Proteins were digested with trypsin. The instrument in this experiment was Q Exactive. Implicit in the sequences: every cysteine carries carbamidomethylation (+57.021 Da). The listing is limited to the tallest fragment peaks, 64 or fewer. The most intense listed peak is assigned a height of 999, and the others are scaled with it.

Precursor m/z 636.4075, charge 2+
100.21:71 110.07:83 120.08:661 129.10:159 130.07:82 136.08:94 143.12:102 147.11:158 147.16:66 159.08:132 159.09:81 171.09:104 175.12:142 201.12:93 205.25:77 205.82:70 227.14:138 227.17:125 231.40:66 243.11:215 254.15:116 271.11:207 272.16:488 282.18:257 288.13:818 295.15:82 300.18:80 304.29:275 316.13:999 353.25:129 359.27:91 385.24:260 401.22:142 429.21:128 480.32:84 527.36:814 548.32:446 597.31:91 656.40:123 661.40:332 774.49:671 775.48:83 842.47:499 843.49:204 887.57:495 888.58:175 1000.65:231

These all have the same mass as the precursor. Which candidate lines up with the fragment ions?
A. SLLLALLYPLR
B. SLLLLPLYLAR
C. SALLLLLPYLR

The answer is C. Series b and y, matched ions: 6 for A, 2 for B and 9 for C.

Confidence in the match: 0.99
Interpreted peaks:
| m/z | ion |
|---|---|
| 774.49 | y6 |
| 887.57 | y7 |
| 272.16 | b3 |
| 548.32 | y4 |
| 661.40 | y5 |
| 385.24 | b4 |
| 1000.65 | y8 |
| 175.12 | y1 |
| 159.08 | b2 |
| 254.15 | b3-H2O |
| 136.08 | immonium Y |
| 480.32 | b5-H2O |